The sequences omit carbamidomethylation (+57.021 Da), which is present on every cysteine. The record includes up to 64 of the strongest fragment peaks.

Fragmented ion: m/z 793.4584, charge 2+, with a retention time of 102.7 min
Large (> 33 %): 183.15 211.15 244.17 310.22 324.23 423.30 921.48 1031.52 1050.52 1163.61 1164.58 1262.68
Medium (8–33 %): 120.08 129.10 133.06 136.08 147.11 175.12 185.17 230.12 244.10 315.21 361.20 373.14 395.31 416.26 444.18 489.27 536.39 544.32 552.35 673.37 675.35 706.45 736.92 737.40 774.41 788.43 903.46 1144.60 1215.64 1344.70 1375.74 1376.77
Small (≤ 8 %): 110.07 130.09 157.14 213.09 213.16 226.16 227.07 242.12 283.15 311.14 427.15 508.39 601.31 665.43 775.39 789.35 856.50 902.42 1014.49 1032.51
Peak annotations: 147.11 y_1, 244.17 y_2, 315.21 y_3, 416.26 y_4, 544.32 y_5, 673.37 y_6, 774.41 y_7, 921.48 y_8, 1050.52 y_9, 1163.61 y_10, 1262.68 y_11, 211.15 b_2, 324.23 b_3, 423.30 b_4, 536.39 b_5, 665.43 b_6, 129.10 y_1-H2O, 130.09 y_1-NH3, 226.16 y_2-H2O, 1032.51 y_9-H2O, 183.15 a_2, 395.31 a_4, 508.39 a_5, 185.17 internal-LV-CO, 213.16 internal-LV, 230.12 internal-QT, 310.22 internal-PLV, 552.35 internal-PLVIE, 120.08 imm F
Ranked matches:
  LPLVIEFTEQTAPK	0.99
Mods: none | Formula: C74H120N16O22 | Error: +16.3 ppm | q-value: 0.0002 | Protein: Protein disulfide-isomerase (P4HB, P07237) | Protein positions: 234-247 | Protein's organism: Homo sapiens | Observed mass: 1584.902 Da | Peptide ends: one end was not made by the enzyme | Order taken from the database: L1-P2

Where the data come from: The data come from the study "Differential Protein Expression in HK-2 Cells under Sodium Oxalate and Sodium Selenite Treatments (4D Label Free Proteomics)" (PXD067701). The sample was obtained from Homo sapiens. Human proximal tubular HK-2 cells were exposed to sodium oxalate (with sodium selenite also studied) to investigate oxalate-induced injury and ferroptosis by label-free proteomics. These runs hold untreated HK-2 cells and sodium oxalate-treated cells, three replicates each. Sample conditions: strain: HK-2; material: cells. Peptides were generated by digestion with trypsin. Fragment spectra were generated by HCD and measured on Q Exactive.